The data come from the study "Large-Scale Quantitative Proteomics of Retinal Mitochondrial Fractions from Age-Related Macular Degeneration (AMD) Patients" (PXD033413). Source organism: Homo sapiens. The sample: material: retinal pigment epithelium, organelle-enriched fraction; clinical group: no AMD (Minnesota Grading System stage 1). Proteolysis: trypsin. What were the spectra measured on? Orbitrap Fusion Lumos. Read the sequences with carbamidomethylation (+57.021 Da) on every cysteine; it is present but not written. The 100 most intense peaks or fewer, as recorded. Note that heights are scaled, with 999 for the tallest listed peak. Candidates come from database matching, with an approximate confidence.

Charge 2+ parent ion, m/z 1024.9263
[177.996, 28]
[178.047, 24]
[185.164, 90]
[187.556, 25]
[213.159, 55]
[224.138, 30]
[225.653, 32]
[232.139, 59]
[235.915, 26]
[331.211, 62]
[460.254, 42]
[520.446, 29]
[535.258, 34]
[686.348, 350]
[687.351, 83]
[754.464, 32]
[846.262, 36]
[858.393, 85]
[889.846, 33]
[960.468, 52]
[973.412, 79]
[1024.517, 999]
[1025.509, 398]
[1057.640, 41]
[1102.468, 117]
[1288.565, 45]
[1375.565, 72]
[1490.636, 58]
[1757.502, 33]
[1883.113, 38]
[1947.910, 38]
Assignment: VLADCDSWEDGDPEEVGR, probability 99%
Elemental formula: C84H125N23O35S
Backbone bonds with an ion: 10 of 17
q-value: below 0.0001
Source protein: Neurobeachin-like protein 1 (NBEAL1, Q6ZS30)
Location: 246-263
Taxon: Homo sapiens
Neutral mass: 2047.838 Da
Residues whose order the peaks leave open: V1-L2, A3-D6, G11-D12, P13-E14, G17-R18
Peaks accounted for:
686.348  y6
1102.468  y10
185.164  a2
858.393  y8
687.351  y6 isotope
973.412  y9
1375.565  y12
331.211  y3
232.139  y2
213.159  b2
1288.565  y11
460.254  y4